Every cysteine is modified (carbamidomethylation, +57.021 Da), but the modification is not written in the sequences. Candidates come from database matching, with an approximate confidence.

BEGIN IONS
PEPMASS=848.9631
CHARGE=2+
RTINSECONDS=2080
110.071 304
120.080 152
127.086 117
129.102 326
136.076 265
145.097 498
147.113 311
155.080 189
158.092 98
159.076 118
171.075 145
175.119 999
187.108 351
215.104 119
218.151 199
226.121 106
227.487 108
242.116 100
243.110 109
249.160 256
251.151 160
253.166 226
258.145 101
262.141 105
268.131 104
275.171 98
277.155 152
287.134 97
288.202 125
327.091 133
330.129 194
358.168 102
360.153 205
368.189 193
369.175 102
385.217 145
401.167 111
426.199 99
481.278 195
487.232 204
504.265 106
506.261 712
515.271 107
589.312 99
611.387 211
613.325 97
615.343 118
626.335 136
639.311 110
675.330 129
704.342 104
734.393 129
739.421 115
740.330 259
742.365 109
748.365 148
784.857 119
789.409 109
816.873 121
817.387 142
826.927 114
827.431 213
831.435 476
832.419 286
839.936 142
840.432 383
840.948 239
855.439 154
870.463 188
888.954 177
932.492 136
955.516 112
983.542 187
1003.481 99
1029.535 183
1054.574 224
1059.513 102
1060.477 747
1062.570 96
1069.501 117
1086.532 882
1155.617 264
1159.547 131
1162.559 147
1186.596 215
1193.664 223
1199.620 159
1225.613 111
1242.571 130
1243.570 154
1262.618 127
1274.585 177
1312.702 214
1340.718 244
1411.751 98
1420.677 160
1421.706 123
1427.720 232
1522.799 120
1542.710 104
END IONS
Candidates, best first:
#1 IRDLLPANSVNPMTR (0.90)
Mods: none
Formula: C72H125N23O22S
Theoretical neutral mass: 1695.9090 Da
Error: +1.5 ppm
Observed mass: 1695.912 Da
Order not shown by the fragments: I1-R2, P6-N11, P12-T14
Annotation:
  175.12 y_1
  1086.53 y_10
  1427.72 y_13
  253.17 b_2-NH3
  1193.66 b_11
  1312.70 y_12
  611.39 b_5
  487.23 y_4-NH3
  481.28 b_4-NH3
  368.19 b_3-NH3
  1199.62 y_11
  385.22 b_3
  1522.80 b_14
  1069.50 y_10-NH3
  504.27 y_4
  158.09 y_1-NH3

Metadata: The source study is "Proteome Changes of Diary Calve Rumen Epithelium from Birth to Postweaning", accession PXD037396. This one is from Bos taurus. Proteolysis: trypsin. Instrument used: Q Exactive HF. Fragmentation used: HCD.